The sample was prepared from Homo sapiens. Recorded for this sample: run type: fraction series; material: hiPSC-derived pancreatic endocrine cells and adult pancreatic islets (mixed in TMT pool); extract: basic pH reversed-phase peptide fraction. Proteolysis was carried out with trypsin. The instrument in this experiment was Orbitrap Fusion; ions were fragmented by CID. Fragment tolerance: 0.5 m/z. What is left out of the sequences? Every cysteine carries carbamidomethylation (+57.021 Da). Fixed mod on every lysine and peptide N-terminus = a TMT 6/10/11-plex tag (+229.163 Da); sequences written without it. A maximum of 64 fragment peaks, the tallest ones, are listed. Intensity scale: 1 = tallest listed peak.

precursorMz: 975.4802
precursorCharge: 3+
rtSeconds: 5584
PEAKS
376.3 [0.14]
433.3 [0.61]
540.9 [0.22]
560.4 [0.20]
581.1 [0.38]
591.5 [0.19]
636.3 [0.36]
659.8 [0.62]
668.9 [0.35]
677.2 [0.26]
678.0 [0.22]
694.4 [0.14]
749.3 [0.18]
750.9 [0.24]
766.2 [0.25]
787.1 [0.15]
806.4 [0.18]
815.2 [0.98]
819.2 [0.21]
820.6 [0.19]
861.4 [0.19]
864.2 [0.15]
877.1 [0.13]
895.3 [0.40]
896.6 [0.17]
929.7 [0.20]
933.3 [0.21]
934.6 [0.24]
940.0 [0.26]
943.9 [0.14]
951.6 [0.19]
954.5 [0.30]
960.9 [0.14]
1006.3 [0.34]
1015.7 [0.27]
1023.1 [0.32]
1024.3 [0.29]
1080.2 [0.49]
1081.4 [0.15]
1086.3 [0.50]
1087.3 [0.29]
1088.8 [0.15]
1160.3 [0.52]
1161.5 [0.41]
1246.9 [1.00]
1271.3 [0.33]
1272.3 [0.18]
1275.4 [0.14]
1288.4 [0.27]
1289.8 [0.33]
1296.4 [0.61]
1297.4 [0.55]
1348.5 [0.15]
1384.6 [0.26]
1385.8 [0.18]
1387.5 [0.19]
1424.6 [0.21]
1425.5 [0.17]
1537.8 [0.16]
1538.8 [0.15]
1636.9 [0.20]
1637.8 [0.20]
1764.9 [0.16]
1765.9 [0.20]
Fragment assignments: b19²⁺ = 1246.9 | y12²⁺ = 815.2 | y2 = 433.3 | b9 = 1296.4 | y7 = 1160.3 | b7 or b17²⁺ = 1080.2 | y7 isotope = 1161.5 | y5 = 895.3 | b16-H2O²⁺ or y6-NH3 = 1006.3 | y6 = 1023.1 | b16²⁺ = 1015.7 | y8 = 1288.4 | b10²⁺ = 677.2 | y4 = 766.2 | y10²⁺ = 750.9 | b11 = 1424.6 | b5 = 819.2 | b6 = 933.3 | b14 isotope = 1765.9 | b15²⁺ = 951.6 | y9 = 1387.5 | b11 isotope = 1425.5 | b12 = 1537.8 | b14 = 1764.9 | b12 isotope = 1538.8 | y1 = 376.3 | y9²⁺ = 694.4 | b20²⁺ = 1275.4 | y5-H2O = 877.1
Suggested sequence: TQTVCNFTDGALVQHQEW(diox)DGK, strong, 90%
Elemental formula: C120[13C]8H196N32[15N]2O42S
Calculated mass: 2923.4176 Da
Error: +0.4 ppm
Explained intensity: 52%
Cleavages seen: 13 of 20